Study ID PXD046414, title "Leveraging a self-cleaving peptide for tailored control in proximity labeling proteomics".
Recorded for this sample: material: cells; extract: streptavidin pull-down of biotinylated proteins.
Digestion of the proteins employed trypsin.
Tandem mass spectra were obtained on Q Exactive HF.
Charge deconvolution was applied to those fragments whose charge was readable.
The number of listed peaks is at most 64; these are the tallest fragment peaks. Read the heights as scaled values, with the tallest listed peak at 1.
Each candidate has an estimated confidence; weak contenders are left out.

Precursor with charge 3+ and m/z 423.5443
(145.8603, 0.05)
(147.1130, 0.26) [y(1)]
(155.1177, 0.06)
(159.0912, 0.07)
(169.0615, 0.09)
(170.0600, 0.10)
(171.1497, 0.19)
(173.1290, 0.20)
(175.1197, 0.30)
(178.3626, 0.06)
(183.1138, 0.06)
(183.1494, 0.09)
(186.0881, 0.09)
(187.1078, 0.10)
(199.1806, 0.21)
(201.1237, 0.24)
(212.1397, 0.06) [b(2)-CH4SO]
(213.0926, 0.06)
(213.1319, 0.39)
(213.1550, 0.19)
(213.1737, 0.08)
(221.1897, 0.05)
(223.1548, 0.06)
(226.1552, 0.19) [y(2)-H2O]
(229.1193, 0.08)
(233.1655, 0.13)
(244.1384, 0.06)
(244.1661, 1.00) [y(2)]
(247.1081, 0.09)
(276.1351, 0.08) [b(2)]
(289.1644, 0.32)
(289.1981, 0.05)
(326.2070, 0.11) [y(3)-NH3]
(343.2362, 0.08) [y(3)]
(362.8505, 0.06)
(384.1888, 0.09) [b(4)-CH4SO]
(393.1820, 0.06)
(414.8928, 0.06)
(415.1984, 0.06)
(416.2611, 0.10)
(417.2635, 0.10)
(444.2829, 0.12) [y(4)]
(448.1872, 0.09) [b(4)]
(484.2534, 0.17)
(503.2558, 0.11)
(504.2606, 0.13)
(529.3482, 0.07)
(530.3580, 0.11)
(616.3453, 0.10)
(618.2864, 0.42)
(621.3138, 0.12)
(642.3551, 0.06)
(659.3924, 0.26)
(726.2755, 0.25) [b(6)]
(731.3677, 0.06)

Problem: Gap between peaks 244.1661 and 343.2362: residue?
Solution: Difference 99.0701, in line with valine (V) (residue mass 99.0684).

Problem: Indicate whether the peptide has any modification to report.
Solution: Yes, the peptide carries oxidation on M1.

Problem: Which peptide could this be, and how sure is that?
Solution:
* M(+15.99)KGDYDVTVPK - confident, 99%

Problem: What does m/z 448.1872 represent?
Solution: Assignment for m/z 448.1872: b(4), i.e. the first 4 residues (MKGD), charge 1+.

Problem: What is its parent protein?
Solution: Neuroblast differentiation-associated protein AHNAK (AHNAK, Q09666), residues 1465 to 1475.

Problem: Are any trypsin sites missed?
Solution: 1 left uncut: after K2.